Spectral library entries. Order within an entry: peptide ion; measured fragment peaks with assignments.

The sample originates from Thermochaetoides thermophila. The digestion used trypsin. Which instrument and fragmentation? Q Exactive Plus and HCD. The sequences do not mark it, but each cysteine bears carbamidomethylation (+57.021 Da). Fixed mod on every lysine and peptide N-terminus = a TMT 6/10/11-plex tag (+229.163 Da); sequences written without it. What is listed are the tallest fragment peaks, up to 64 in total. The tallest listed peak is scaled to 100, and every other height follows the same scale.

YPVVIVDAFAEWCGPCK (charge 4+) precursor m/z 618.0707
104.0526 6
120.0803 23 <imm F>
133.0427 5 <imm C(cam)>
159.0911 15 <imm W>
173.4676 13
185.1645 3 <int VI-CO>
191.1172 4 <int AF-CO>
201.0862 3 <int AE>
213.1589 3 <int VI>
215.1018 4 <int VD>
219.1119 7 <int AF>
230.1692 7 <intact tag>
286.1382 4 <int VDA>
317.1819 20 <y3++>
328.1851 8 <int IVD>
334.1385 6 <int DAF>
343.2526 3
344.7138 5
345.6923 5 <y4++>
348.1541 5 <int FAE>
376.2741 19 <y1+>
381.6792 3
393.2316 15 <b1+>
401.2555 11
405.1740 4 <int DAFA>
423.2335 4
425.7081 7 <y5++>
450.7905 6
456.3364 10
460.7961 3
473.3268 8
508.3054 4
518.7479 3 <y6++>
534.2164 4
536.3046 17 <y2+>
543.8233 3
561.3605 4 <a3+>
589.3528 33 <b3+>
595.2840 3
633.3569 35 <y3+>
652.3030 21
660.4273 5 <a4+>
672.3765 4
682.4312 20
687.4172 4
688.4211 100 <b4+>
690.3773 62 <y4+>
762.3542 3
763.3378 6
780.3619 17
785.4571 9
801.5051 48 <b5+>
829.4998 32
846.4892 4
850.4089 34 <y5+>
893.4449 10
932.5303 9
959.5659 3
960.5401 20
1015.5986 6 <b7+>
1036.4891 14 <y6+>
1086.6353 5 <b8+>
1165.5179 7
1236.5706 4 <y8+>
Match probability: 99%

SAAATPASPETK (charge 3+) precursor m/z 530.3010
141.1018 5 <int PA-CO>
157.0966 3 <int SP-CO>
169.0967 14 <int PA>
173.4649 3
185.0916 5 <int SP>
199.1072 12 <int TP>
227.1019 12 <int PE>
228.1335 3
230.1696 12 <intact tag>
238.1180 3 <int PAS-H2O>
248.1801 2
256.1284 15 <int PAS>
293.1808 4
296.1233 2
307.1780 10
316.1831 4
317.2013 2 <b1+>
328.1487 2 <int PET>
341.7069 5
343.2068 11 <y4-H2O++>
352.2119 45 <y4++>
355.7039 9
364.7100 2
376.2744 18 <y1+>
386.7227 6 <y5-H2O++>
388.2383 6 <b2+>
391.2218 2
395.7276 7 <y5++>
459.2755 20 <b3+>
470.7667 2 <y7-H2O++>
473.3271 7
476.3185 2
477.3219 61 <y2+>
479.7729 4 <y7++>
487.2692 4
502.3174 4
521.8130 2
586.3363 4
587.3322 19
588.3507 9 <y3-H2O+>
603.3649 10 <a5+>
606.3646 40 <y3+>
613.3492 32 <b5-H2O+>
630.3569 5
631.3583 100 <b5+>
685.4078 3 <y4-H2O+>
700.4175 3
702.4114 4
703.4172 89 <y4+>
710.4008 2 <b6-H2O+>
771.4531 5 <a7+>
772.4440 4 <y5-H2O+>
790.4495 21 <y5+>
799.4485 24 <b7+>
802.4581 3
843.4737 3 <y6-H2O+>
858.4872 7 <a8+>
861.4869 8 <y6+>
868.4705 6 <b8-H2O+>
886.4804 21 <b8+>
901.5335 4
904.5446 4
905.5162 3
958.5385 4 <y7+>
Match probability: 99%

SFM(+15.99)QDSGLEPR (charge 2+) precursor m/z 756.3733
101.0707 2 <imm Q>
110.0709 3
173.4679 13
175.1188 4 <y1+>
230.1699 10 <intact tag>
248.1805 11
255.1447 6 <y2-NH3+>
257.1241 2
272.1711 20 <y2+>
289.2069 2 <a1+>
317.2016 3 <b1+>
351.1291 1
376.2758 1
430.2395 2
436.2748 8 <a2+>
464.2693 3 <b2+>
473.3279 5
571.3187 2 <y5+>
604.3514 4
606.2766 1
616.3409 7
658.3510 13 <y6+>
675.3672 2 <b4-CH4SO+>
677.3121 3
681.8465 3
687.3868 2
705.3979 3
715.3661 3
717.3898 2
723.8697 5
724.3719 100 <parent-CH4SO++>
747.3658 3 <parent-H2O++>
748.8605 3
749.3613 4
773.3790 2 <y7+>
774.4208 1
776.4343 5
790.3943 9 <b5-CH4SO+>
823.9570 2
831.4310 4
854.3902 3 <b5+>
857.0398 2
877.4856 2
899.4172 1
902.4657 3
934.4476 4 <b7-CH4SO+>
948.5192 2
984.4747 2 <y9-CH4SO+>
998.4440 3 <b7+>
1019.5301 2
1047.5276 4 <b8-CH4SO+>
1102.5765 2
1128.5802 1
1131.5420 2 <y10-CH4SO+>
1148.5787 2
1176.5708 13 <b9-CH4SO+>
1189.6172 1
1240.5701 6 <b9+>
1276.6465 2
1289.6150 2
1290.6072 7
1293.6176 6
1355.6208 2
1357.6141 2
Match probability: 99%